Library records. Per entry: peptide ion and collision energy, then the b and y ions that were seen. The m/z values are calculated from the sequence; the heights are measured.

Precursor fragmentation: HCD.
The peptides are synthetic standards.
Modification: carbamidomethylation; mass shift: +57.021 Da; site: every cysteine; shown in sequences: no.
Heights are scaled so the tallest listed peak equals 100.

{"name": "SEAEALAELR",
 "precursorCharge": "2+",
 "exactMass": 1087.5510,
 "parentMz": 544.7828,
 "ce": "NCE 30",
 "ions": [[175.12, 19, "y1"], [217.08, 93, "b2"], [288.12, 34, "b3"], [288.20, 22, "y2"], [417.16, 11, "b4"], [417.25, 16, "y3"], [436.75, 2, "y8^2+"], [488.20, 9, "b5"], [488.28, 59, "y4"], [601.37, 61, "y5"], [672.40, 86, "y6"], [801.45, 51, "y7"], [872.48, 100, "y8"]]}

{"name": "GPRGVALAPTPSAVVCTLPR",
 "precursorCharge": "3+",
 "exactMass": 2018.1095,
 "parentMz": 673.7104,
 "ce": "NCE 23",
 "ions": [[272.17, 16, "y2"], [361.72, 6, "b8^2+"], [373.20, 3, "y6^2+"], [385.26, 4, "y3"], [410.25, 13, "b9^2+"], [460.77, 22, "b10^2+"], [486.30, 6, "y4"], [538.31, 3, "b6"], [550.30, 100, "y10^2+"], [552.81, 4, "b12^2+"], [588.33, 11, "b13^2+"], [600.82, 2, "y11^2+"], [637.86, 17, "b14^2+"], [646.33, 18, "y5"], [649.35, 37, "y12^2+"], [651.39, 10, "b7"], [684.87, 6, "y13^2+"], [687.40, 9, "b15^2+"], [722.43, 76, "b8"], [745.40, 26, "y6"], [767.41, 3, "b16^2+"], [817.94, 1, "b17^2+"], [844.47, 15, "y7"], [874.48, 4, "b18^2+"], [915.51, 9, "y8"], [920.53, 45, "b10"], [1002.54, 9, "y9"], [1099.59, 37, "y10"], [1200.64, 4, "y11"], [1297.69, 5, "y12"]]}

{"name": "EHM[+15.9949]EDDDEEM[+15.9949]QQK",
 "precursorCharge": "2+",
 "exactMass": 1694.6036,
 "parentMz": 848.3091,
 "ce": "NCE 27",
 "ions": [[147.11, 9, "y1"], [267.11, 100, "b2"], [403.23, 9, "y3"], [414.14, 19, "b3"], [550.27, 16, "y4"], [715.26, 16, "y11^2+"], [783.79, 33, "y12^2+"], [808.35, 12, "y6"], [923.38, 35, "y7"], [1038.40, 33, "y8"], [1153.43, 16, "y9"], [1282.47, 42, "y10"], [1429.51, 42, "y11"]]}

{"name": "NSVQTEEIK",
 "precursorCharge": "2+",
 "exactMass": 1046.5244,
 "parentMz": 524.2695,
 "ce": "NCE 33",
 "ions": [[147.11, 26, "y1"], [202.08, 59, "b2"], [260.20, 25, "y2"], [301.15, 35, "b3"], [374.20, 6, "y6^2+"], [389.24, 12, "y3"], [423.73, 5, "y7^2+"], [429.21, 1, "b4"], [467.25, 1, "y8^2+"], [518.28, 15, "y4"], [619.33, 66, "y5"], [747.39, 100, "y6"], [846.46, 72, "y7"], [933.49, 14, "y8"]]}

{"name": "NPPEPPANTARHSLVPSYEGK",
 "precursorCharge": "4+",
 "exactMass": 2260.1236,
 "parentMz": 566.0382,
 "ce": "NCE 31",
 "ions": [[147.11, 5, "y1"], [204.13, 15, "y2"], [212.10, 13, "b2"], [309.16, 3, "b3"], [333.18, 6, "y3"], [340.67, 45, "y6^2+"], [390.20, 3, "y7^2+"], [424.89, 1, "y11^3+"], [438.20, 4, "b4"], [448.57, 1, "y12^3+"], [457.23, 4, "b13^3+"], [490.26, 2, "y9^2+"], [494.92, 1, "b14^3+"], [496.24, 9, "y4"], [520.27, 1, "y14^3+"], [535.25, 4, "b5"], [576.30, 9, "y16^3+"], [583.27, 15, "y5"], [608.65, 100, "y17^3+"], [636.84, 6, "y11^2+"], [672.36, 7, "y12^2+"], [680.33, 94, "y6"], [684.02, 7, "y19^3+"], [685.33, 15, "b13^2+"], [703.34, 3, "b7"], [716.37, 4, "y20^3+"], [722.88, 5, "y13^2+"], [741.88, 6, "b14^2+"], [779.39, 7, "y7"], [779.90, 5, "y14^2+"], [791.41, 5, "b15^2+"], [815.42, 4, "y15^2+"], [863.95, 13, "y16^2+"], [912.47, 25, "y17^2+"]]}

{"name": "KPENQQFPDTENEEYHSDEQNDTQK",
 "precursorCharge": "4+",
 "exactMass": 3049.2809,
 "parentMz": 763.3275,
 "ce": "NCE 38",
 "ions": [[147.11, 16, "y1"], [226.15, 40, "b2"], [275.17, 13, "y2"], [299.15, 46, "b5^2+"], [355.20, 25, "b3"], [363.18, 10, "b6^2+"], [376.22, 33, "y3"], [469.24, 13, "b4"], [491.25, 14, "y4"], [597.30, 55, "b5"], [601.26, 9, "y10^2+"], [605.29, 18, "y5"], [725.36, 100, "b6"], [733.35, 12, "y6"], [862.39, 9, "y7"], [868.85, 9, "y14^2+"], [872.43, 36, "b7"], [977.42, 13, "y8"], [1041.41, 6, "y17^2+"], [1064.45, 46, "y9"], [1201.51, 28, "y10"], [1364.57, 12, "y11"]]}

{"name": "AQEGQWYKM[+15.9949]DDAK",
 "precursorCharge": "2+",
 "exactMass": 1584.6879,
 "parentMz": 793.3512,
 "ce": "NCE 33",
 "ions": [[147.11, 34, "y1"], [200.10, 100, "b2"], [218.15, 91, "y2"], [329.15, 22, "b3"], [333.18, 27, "y3"], [386.17, 12, "b4"], [448.20, 18, "y4"], [514.23, 12, "b5"], [536.74, 5, "y8^2+"], [595.24, 27, "y5"], [600.77, 3, "y9^2+"], [629.28, 20, "y10^2+"], [684.78, 14, "b11^2+"], [693.80, 24, "y11^2+"], [700.30, 17, "b6"], [723.33, 32, "y6"], [757.83, 6, "y12^2+"], [863.37, 10, "b7"], [886.40, 39, "y7"], [991.46, 5, "b8"], [1072.48, 37, "y8"], [1138.50, 3, "b9"], [1200.54, 4, "y9"], [1253.53, 5, "b10"], [1257.56, 24, "y10"], [1368.55, 20, "b11"], [1386.60, 22, "y11"], [1439.59, 3, "b12"]]}